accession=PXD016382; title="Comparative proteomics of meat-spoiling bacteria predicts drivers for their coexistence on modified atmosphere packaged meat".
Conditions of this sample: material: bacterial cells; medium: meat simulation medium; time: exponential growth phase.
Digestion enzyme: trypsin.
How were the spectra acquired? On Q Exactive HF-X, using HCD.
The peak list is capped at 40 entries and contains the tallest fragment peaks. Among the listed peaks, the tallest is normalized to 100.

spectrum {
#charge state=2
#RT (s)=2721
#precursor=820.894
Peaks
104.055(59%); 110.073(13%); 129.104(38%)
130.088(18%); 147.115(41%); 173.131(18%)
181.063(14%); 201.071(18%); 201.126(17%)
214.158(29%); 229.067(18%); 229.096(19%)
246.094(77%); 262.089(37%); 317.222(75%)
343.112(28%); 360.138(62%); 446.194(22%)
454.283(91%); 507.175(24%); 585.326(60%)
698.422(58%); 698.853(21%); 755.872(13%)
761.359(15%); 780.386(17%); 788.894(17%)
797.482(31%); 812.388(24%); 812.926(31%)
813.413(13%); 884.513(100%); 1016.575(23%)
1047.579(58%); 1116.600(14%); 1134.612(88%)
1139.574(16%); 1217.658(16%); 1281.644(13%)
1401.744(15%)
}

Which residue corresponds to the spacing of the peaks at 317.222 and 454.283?
The residue mass of histidine (H) is 137.059, which matches the gap of 137.061.

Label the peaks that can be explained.
* 147.115 = y1 +K
* 317.222 = y3 +GL
* 454.283 = y4 +H
* 585.326 = y5 +M
* 797.482 = y7 +VL
* 884.513 = y8 +S
* 1047.579 = y9 +Y
* 1134.612 = y10 +S
* 1281.644 = y11 +M(ox)
* 246.094 = b2 +MN
* 360.138 = b3 +N
* 507.175 = b4 +M(ox)
* 129.104 = y1-H2O
* 130.088 = y1-NH3
* 1116.600 = y10-H2O
* 1217.658 = y11-CH4SO
* 229.067 = b2-NH3
* 343.112 = b3-NH3
* 788.894 = parent-CH4SO 2+
* 812.388 = parent-NH3 2+
* 229.096 = internal NN
* 262.089 = internal NM(ox)
* 104.055 = imm(M)
* 110.073 = imm(H)

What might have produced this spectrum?
1. MNNM(ox)SYSVLMHGLK - almost certain, 99%

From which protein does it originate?
Large ribosomal subunit protein bL20 (rplT, A0A2R7ZZB3, Carnobacterium divergens), residues 71 to 84 (shared; other genes: 1).

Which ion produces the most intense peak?
The peak at m/z 884.513 is the ion y8, which here means the last 8 residues (SVLMHGLK), charge 1+.